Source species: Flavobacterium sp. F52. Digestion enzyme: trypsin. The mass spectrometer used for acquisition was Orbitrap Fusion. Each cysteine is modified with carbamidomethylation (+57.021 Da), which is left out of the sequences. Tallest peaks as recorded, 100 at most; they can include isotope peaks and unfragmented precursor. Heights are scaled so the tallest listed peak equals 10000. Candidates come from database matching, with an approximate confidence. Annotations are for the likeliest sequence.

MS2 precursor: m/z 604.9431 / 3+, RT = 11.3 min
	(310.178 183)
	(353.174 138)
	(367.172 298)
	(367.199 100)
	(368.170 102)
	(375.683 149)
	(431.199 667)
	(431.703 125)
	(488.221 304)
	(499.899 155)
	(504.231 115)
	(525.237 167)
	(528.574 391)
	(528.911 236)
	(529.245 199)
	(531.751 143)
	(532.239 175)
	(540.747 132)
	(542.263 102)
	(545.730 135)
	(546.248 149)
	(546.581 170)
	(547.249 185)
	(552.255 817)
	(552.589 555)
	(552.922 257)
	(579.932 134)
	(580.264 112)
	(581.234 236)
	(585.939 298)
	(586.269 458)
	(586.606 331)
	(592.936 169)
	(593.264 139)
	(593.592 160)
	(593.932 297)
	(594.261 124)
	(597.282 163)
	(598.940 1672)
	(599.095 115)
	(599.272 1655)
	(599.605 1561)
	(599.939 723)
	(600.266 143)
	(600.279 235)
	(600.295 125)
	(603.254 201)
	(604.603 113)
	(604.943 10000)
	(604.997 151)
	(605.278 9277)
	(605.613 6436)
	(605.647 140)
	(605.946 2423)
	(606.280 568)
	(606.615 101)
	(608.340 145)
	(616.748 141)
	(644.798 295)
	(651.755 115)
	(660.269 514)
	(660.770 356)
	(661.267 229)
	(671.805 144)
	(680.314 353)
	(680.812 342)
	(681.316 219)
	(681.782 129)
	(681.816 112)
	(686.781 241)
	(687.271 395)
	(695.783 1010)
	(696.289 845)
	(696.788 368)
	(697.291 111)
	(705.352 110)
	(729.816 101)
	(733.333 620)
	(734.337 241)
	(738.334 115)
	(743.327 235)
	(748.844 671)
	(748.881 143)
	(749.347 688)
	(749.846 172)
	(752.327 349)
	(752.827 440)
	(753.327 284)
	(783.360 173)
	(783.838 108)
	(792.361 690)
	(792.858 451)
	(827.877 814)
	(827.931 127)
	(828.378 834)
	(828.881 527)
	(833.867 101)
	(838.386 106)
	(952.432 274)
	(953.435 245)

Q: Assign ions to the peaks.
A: 604.943 [precursor+++] | 605.278 [precursor+++ 13C] | 605.613 [precursor+++ 13C2] | 605.946 [precursor+++ 13C3] | 598.940 [precursor-H2O+++] | 599.272 [precursor-H2O+++ 13C] | 599.605 [precursor-H2O+++ 13C2] | 695.783 [b(14)++] | 696.289 [b(14)++ 13C] | 828.378 [y(15)++ 13C] | 552.255 [y(15)+++] | 827.877 [y(15)++] | 599.939 [precursor-H2O+++ 13C3] | 792.361 [y(14)++] | 749.347 [y(13)++ 13C] | 748.844 [y(13)++] | 431.199 [b(9)++] | 733.333 [b(8)] | 552.589 [y(15)+++ 13C] | 828.881 [y(15)++ 13C2] | 660.269 [b(13)++] | 586.269 [y(16)+++ 13C] | 792.858 [y(14)++ 13C] | 752.827 [b(15)++ 13C] | 687.271 [b(14)-NH3++] | 528.574 [y(14)+++] | 696.788 [b(14)++ 13C2] | 660.770 [b(13)++ 13C] | 680.314 [y(12)++] | 752.327 [b(15)++] | 680.812 [y(12)++ 13C] | 586.606 [y(16)+++ 13C2] | 488.221 [b(10)++] | 367.172 [b(8)++] | 585.939 [y(16)+++] | 644.798 [y(11)++] | 753.327 [b(15)++ 13C2] | 952.432 [y(8)] | 552.922 [y(15)+++ 13C2] | 953.435 [y(8) 13C] | 686.781 [b(14)-H2O++] | 734.337 [b(8) 13C] | 528.911 [y(14)+++ 13C] | 743.327 [b(15)-H2O++] | 661.267 [b(13)++ 13C2] | 681.316 [y(12)++ 13C2] | 603.254 [b(12)++] | 529.245 [y(14)+++ 13C2] | 310.178 [y(2)] | 532.239 [y(9)-NH3++] | 783.360 [y(14)-H2O++] | 749.846 [y(13)++ 13C2] | 525.237 [b(6)] | 608.340 [y(5)] | 671.805 [y(12)-NH3++] | 531.751 [y(9)-H2O++] | 600.266 [y(10)-H2O++] | 353.174 [y(6)-H2O++] | 545.730 [b(11)++] | 540.747 [y(9)++] | 431.703 [b(9)++ 13C] | 651.755 [b(13)-NH3++] | 681.816 [y(12)++ 13C3] | 697.291 [b(14)++ 13C3] | 705.352 [y(6)-H2O] | 783.838 [y(14)-NH3++] | 838.386 [y(7)] | 833.867 [b(16)++]

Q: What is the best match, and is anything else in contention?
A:
1. GTASHAAHQNDDNALYK (near certain)